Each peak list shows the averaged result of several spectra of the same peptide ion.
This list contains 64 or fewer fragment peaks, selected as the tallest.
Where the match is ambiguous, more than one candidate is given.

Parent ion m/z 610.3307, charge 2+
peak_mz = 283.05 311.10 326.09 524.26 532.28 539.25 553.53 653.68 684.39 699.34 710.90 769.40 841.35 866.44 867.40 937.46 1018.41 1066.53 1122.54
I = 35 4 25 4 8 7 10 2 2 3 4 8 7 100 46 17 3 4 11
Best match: PGGAAPAAAAAAAPR, probable, 90%
PTMs: none
Monoisotopic mass: 1218.6469 Da
Share of listed intensity explained: 83%
Backbone bonds with an ion: 4 of 14
Order not fixed by the main ion series: G2-A4, A7-R15
Peaks accounted for: 866.44 y10; 867.40 y10 13C; 283.05 b4; 326.09 a5 or y3-NH3; 937.46 y11; 1122.54 y14; 769.40 y9; 539.25 y6-NH3

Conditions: In terms of species, the sample is from Zea mays. For these spectra the fragmentation method was HCD. Expect fragment mass errors of up to 0.5 m/z.